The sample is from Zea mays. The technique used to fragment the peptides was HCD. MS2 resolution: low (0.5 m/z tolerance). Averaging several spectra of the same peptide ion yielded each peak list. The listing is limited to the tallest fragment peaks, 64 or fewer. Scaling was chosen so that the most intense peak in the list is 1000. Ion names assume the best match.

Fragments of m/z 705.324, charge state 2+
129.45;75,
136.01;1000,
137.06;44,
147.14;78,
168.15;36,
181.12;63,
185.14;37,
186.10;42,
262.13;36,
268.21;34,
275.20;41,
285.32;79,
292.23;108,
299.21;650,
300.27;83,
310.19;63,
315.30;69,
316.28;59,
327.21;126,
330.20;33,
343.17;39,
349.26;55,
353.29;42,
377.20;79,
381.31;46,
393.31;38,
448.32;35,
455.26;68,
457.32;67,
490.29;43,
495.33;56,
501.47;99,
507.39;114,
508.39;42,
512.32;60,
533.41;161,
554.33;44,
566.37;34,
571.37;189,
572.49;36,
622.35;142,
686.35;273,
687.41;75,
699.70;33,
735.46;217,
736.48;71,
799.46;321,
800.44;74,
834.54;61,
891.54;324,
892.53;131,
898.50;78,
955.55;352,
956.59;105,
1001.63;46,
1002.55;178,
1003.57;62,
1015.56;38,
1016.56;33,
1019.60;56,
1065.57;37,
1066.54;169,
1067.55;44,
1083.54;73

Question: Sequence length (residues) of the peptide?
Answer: Its length is 11 residues.

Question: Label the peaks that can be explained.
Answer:
299.21 → a2
955.55 → y8
799.46 → y6
686.35 → y5
571.37 → y4
1066.54 → y9-NH3
533.41 → y9-H2O++
327.21 → b2
292.23 → y2-H2O
956.59 → y8 isotope
898.50 → y7
147.14 → y1
687.41 → y5 isotope
800.44 → y6 isotope
455.26 → b3
457.32 → y3
512.32 → b4
495.33 → b4-NH3
1067.55 → y9-NH3 isotope
554.33 → y4-NH3
1065.57 → y9-H2O
572.49 → y4 isotope

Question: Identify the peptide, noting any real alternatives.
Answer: YYQGVIDNM[+15.9949]YK
Probability correct: 99%

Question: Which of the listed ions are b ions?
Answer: b2, b3 and b4.

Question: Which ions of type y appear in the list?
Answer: y1, y3, y4, y5, y6, y7 and y8.

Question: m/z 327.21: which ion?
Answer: m/z 327.21 corresponds to b2, i.e. the first 2 residues (YY), charge 1+.